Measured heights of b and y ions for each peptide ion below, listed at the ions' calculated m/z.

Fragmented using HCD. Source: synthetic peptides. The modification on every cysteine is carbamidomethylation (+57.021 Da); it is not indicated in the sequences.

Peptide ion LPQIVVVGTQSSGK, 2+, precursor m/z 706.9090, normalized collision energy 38
  1202.674:53 <y(12)>
  1074.615:170 <y(11)>
  961.531:351 <y(10)>
  862.463:383 <y(9)>
  763.394:446 <y(8)>
  664.326:574 <y(7)>
  650.424:21 <b(6)>
  607.305:149 <y(6)>
  551.355:96 <b(5)>
  506.257:138 <y(5)>
  452.287:191 <b(4)>
  378.198:319 <y(4)>
  339.203:999 <b(3)>
  291.166:159 <y(3)>
  211.144:170 <b(2)>
  204.134:106 <y(2)>
  147.113:64 <y(1)>

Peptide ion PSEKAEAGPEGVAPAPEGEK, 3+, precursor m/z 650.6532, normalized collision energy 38
  1152.553:10 <b(12)>
  1083.532:20 <y(11)>
  1053.485:120 <b(11)>
  996.463:20 <b(10)>
  954.489:80 <y(10)>
  897.468:30 <y(9)>
  809.391:10 <b(17) 2+>
  798.399:310 <y(8)>
  770.368:200 <b(8)>
  727.362:629 <y(7)>
  713.346:70 <b(7)>
  696.344:10 <b(15) 2+>
  642.309:60 <b(6)>
  630.309:190 <y(6)>
  612.299:40 <b(13) 2+>
  559.272:999 <y(5)>
  542.269:30 <y(11) 2+>
  527.246:170 <b(11) 2+>
  513.267:70 <b(5)>
  498.735:40 <b(10) 2+>
  462.219:50 <y(4)>
  442.230:60 <b(4)>
  434.214:50 <b(9) 2+>
  399.703:10 <y(8) 2+>
  385.688:20 <b(8) 2+>
  364.185:150 <y(7) 2+>
  333.177:190 <y(3)>
  314.135:50 <b(3)>
  280.140:30 <y(5) 2+>
  276.155:10 <y(2)>
  185.092:60 <b(2)>
  147.113:50 <y(1)>

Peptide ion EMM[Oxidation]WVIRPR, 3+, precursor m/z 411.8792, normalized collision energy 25
  552.794:80 <y(8) 2+>
  541.357:10 <y(4)>
  487.274:589 <y(7) 2+>
  413.756:999 <y(6) 2+>
  320.716:350 <y(5) 2+>
  272.172:20 <y(2)>
  271.182:130 <y(4) 2+>
  214.640:20 <y(3) 2+>
  175.119:30 <y(1)>

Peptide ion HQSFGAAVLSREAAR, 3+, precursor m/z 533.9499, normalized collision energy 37
  1100.617:20 <y(11)>
  901.521:10 <y(8)>
  802.453:20 <y(7)>
  798.389:10 <b(8)>
  731.892:649 <y(14) 2+>
  699.321:40 <b(7)>
  689.369:10 <y(6)>
  667.862:999 <y(13) 2+>
  628.284:20 <b(6)>
  624.346:190 <y(12) 2+>
  550.812:170 <y(11) 2+>
  486.783:50 <y(9) 2+>
  451.264:20 <y(8) 2+>
  446.236:50 <y(4)>
  401.730:20 <y(7) 2+>
  353.157:10 <b(3)>
  317.193:80 <y(3)>
  266.125:210 <b(2)>
  246.156:10 <y(2)>
  175.119:180 <y(1)>

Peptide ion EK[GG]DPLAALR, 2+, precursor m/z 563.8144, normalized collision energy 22
  952.510:70 <b(8)>
  839.426:40 <b(7)>
  768.389:60 <b(6)>
  755.441:889 <y(7)>
  697.352:30 <b(5)>
  640.414:999 <y(6)>
  543.361:40 <y(5)>
  499.293:70 <y(8) 2+>
  487.215:330 <b(3)>
  430.277:270 <y(4)>
  372.188:290 <b(2)>
  359.240:400 <y(3)>
  288.203:160 <y(2)>
  175.119:160 <y(1)>

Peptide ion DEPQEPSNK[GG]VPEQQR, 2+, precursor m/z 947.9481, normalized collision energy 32
  1553.767:20 <y(12)>
  1425.708:150 <y(11)>
  1296.666:999 <y(10)>
  1238.565:30 <b(10)>
  1199.613:70 <y(9)>
  1139.496:20 <b(9)>
  1112.581:50 <y(8)>
  998.538:70 <y(7)>
  825.913:290 <y(13) 2+>
  756.400:170 <y(6)>
  657.331:919 <y(5)>
  648.836:160 <y(10) 2+>
  599.231:70 <b(5)>
  560.279:30 <y(4)>
  470.188:60 <b(4)>
  431.236:40 <y(3)>
  303.178:40 <y(2)>
  245.077:30 <b(2)>
  175.119:40 <y(1)>

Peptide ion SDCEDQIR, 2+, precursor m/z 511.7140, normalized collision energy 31
  935.389:100 <y(7)>
  820.362:999 <y(6)>
  660.331:879 <y(5)>
  531.289:909 <y(4)>
  468.198:100 <y(7) 2+>
  416.262:270 <y(3)>
  410.685:689 <y(6) 2+>
  363.097:200 <b(3)>
  288.203:240 <y(2)>
  203.066:390 <b(2)>
  175.119:440 <y(1)>

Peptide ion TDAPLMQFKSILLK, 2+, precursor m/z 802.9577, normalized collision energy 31
  1345.718:60 <b(12)>
  1317.796:160 <y(11)>
  1232.634:20 <b(11)>
  1220.744:80 <y(10)>
  1119.550:20 <b(10)>
  1107.659:240 <y(9)>
  1032.518:20 <b(9)>
  976.619:210 <y(8)>
  904.423:20 <b(8)>
  848.560:160 <y(7)>
  757.355:40 <b(7)>
  752.434:20 <y(13) 2+>
  701.492:70 <y(6)>
  694.920:519 <y(12) 2+>
  659.402:999 <y(11) 2+>
  629.296:60 <b(6)>
  610.875:60 <y(10) 2+>
  573.397:120 <y(5)>
  560.279:10 <b(10) 2+>
  554.333:120 <y(9) 2+>
  498.256:70 <b(5)>
  486.365:40 <y(4)>
  385.172:110 <b(4)>
  373.281:120 <y(3)>
  288.119:180 <b(3)>
  260.197:240 <y(2)>
  217.082:390 <b(2)>
  147.113:280 <y(1)>

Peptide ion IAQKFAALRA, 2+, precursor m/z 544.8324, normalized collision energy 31
  975.573:90 <y(9)>
  904.536:250 <y(8)>
  776.478:549 <y(7)>
  730.425:20 <b(7)>
  648.383:999 <y(6)>
  588.350:60 <b(5)>
  501.314:420 <y(5)>
  500.309:60 <b(9) 2+>
  488.290:529 <y(9) 2+>
  452.772:180 <y(8) 2+>
  441.282:40 <b(4)>
  430.277:150 <y(4)>
  388.742:170 <y(7) 2+>
  359.240:50 <y(3)>
  313.187:170 <b(3)>
  246.156:50 <y(2)>
  185.128:200 <b(2)>